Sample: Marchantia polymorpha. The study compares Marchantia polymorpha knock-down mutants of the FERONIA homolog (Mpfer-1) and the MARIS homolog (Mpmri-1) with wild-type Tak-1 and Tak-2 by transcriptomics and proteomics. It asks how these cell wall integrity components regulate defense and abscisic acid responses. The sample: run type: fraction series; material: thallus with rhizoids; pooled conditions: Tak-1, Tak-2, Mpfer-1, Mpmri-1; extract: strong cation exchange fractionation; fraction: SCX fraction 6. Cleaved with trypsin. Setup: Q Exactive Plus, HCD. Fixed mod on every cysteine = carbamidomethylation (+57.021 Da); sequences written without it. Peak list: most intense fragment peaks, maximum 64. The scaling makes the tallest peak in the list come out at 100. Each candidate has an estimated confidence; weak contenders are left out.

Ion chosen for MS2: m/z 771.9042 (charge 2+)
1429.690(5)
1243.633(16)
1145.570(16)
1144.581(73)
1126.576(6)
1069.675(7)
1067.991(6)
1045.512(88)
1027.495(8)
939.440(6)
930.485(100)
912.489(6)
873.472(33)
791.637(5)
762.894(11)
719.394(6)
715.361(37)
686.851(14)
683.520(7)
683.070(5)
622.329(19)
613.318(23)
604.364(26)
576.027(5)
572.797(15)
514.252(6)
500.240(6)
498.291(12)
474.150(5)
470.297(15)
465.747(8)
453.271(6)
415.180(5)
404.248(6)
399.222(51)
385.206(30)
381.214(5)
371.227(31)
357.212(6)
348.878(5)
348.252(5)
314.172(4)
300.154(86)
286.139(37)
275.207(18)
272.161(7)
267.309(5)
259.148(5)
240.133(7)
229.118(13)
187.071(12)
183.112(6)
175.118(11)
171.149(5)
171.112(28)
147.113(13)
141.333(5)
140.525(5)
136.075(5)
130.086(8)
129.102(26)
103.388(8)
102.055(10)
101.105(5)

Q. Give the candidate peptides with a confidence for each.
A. IGEVVDGPGDSLEKK (firm)

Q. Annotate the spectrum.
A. Imm-E 102.06, y1-H2O 129.10, y1-NH3 130.09, y1 147.11, b2 171.11, internal GE 187.07, internal EV 229.12, a3 272.16, y2 275.21, internal GEV 286.14, b3 300.15, internal VVD 314.17, a4 371.23, b4-H2O 381.21, internal GEVV 385.21, b4 399.22, y3 404.25, y9^2 465.75, a5 470.30, b5 498.29, y10-H2O^2 514.25, y11^2 572.80, y5 604.36, b6 613.32, y12^2 622.33, y13^2 686.85, y14^2 715.36, y6 719.39, parent-H2O^2 762.89, y8 873.47, y9 930.49, b10 939.44, y10-H2O 1027.50, y10 1045.51, y11-H2O 1126.58, y11 1144.58

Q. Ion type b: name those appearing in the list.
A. b2, b3, b4, b5, b6 and b10.

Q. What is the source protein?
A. Phospholipase A-2-activating protein (AXG93_1587s1290, A0A176WP14), residues 371 to 385.

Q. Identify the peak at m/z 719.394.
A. What appears at m/z 719.394 is y6, namely the last 6 residues (DSLEKK), charge 1+.

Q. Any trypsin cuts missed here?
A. The sequence shows 1: after K14.